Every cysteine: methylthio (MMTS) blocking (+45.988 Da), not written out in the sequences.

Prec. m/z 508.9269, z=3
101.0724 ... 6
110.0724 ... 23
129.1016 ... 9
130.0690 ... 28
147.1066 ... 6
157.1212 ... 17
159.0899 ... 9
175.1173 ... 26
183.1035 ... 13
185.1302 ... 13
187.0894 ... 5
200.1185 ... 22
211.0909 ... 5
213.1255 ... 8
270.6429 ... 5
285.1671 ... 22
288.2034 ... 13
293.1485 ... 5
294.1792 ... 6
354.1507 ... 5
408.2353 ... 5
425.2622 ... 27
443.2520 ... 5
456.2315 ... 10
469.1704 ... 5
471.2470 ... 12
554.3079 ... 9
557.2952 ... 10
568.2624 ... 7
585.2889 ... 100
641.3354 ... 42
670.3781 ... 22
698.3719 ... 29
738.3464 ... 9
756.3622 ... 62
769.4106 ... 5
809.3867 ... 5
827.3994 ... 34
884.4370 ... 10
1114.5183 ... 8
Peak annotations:
* 175.1173 = y1 +R
* 288.2034 = y2 +L
* 425.2622 = y3 +H
* 554.3079 = y4 +E
* 641.3354 = y5 +S
* 756.3622 = y6 +D
* 827.3994 = y7 +A
* 285.1671 = b2 +RQ
* 471.2470 = b3 +W
* 585.2889 = b4 +N
* 293.1485 = b4 2+
* 698.3719 = b5 +L
* 769.4106 = b6 +A
* 884.4370 = b7 +D
* 408.2353 = y3-NH3
* 738.3464 = y6-H2O
* 809.3867 = y7-H2O
* 568.2624 = b4-NH3
* 443.2520 = a3
* 557.2952 = a4
* 670.3781 = a5
* 185.1302 = int(LA)
* 469.1704 = int(DSEH)
* 101.0724 = imm. Q
* 110.0724 = imm. H
* 159.0899 = imm. W
Shortlist:
1) RQWNLADSEHLR, probability 0.99
Modified residues: none
Calculated monoisotopic mass: 1523.7593 Da
Precursor error: -0.3 ppm
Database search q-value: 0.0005
Neutral mass: 1523.759 Da
Stretches of unproven order: R1-Q2

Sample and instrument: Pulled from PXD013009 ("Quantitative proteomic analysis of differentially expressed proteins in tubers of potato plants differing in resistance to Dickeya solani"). This sample is of Solanum tuberosum origin. Conditions of this sample: material: tuber tissue. Enzymatic digestion was performed using trypsin. Data were collected on Q Exactive.